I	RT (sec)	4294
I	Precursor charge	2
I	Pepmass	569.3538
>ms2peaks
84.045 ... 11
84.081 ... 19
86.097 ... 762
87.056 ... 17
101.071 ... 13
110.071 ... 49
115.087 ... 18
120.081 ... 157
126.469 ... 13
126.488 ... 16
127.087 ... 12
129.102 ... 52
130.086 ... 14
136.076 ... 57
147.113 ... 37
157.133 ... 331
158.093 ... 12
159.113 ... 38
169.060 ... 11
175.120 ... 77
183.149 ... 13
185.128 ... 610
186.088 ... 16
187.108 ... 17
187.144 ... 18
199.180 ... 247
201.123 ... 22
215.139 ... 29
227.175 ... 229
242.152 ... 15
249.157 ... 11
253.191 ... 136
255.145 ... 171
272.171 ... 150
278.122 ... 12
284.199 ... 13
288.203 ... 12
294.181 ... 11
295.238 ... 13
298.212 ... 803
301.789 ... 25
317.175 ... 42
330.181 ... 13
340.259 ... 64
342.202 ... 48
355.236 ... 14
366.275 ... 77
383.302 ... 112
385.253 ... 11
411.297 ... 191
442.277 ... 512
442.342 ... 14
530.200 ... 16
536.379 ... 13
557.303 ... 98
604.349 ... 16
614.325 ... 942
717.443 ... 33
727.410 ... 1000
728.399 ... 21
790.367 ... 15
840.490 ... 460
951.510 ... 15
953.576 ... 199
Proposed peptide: LLALAAPGVKNA
Estimated confidence: 0.75
Lower-ranked matches: -
Peak identities: y8 at 727.410; b3 at 298.212; imm(L/I) at 86.097; LA internal at 185.128; y9 at 840.490; LA-CO internal at 157.133; a2 at 199.180; b2 at 227.175; b4 at 411.297; a4 at 383.302; imm(K-NH3) at 84.081; imm(N) at 87.056; y2-H2O at 186.088

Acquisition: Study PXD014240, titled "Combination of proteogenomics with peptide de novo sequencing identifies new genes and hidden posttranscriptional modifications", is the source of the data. The sample is from Sordaria macrospora. Sample details: strain: R19027 (wild type); genotype: wild type; genome: PRJNA391581; material: mycelium; time: 7 days; medium: BMM liquid medium; method: trypsin digestion, pH 8. Peptides were generated by digestion with trypsin.